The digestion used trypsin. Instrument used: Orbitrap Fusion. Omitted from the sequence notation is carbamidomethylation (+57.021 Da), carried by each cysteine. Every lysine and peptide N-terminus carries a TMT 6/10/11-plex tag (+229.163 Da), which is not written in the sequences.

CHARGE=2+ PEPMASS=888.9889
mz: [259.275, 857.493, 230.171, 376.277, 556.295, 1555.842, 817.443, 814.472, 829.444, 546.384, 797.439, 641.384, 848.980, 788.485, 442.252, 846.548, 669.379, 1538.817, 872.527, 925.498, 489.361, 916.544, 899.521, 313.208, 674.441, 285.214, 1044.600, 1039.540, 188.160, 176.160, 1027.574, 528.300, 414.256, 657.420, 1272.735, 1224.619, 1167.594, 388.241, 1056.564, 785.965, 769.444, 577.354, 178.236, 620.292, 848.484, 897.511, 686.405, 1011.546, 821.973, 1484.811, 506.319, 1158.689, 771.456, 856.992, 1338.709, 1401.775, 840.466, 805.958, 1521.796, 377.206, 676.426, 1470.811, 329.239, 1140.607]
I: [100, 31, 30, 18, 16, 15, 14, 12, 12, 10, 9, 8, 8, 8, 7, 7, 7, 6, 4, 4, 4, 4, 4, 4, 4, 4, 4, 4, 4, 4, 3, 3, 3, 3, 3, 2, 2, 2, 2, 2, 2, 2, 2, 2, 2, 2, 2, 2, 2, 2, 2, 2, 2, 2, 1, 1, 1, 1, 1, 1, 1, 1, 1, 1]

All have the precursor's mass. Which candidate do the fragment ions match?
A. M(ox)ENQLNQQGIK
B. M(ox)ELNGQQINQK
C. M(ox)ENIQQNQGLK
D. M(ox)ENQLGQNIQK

The answer is M(ox)ENIQQNQGLK, option C. A count of matched b and y ions gives 7 for A, 3 for B, 9 for C and 4 for D.

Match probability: 99%
Fragment matches: tag ion 230.17; y1 376.28; b3-CH4SO 556.30; y3 546.38; b5-CH4SO 797.44; y5 788.49; b2-CH4SO 442.25; b4-CH4SO 669.38; b6-CH4SO 925.50; y2 489.36; y6 916.54; y6-NH3 899.52; y4 674.44; y7 1044.60; b7-CH4SO 1039.54; y7-NH3 1027.57; y4-NH3 657.42; b9-CH4SO 1224.62; b8-CH4SO 1167.59; b3 620.29; y5-NH3 771.46; precursor-CH4SO^2 856.99; b1 377.21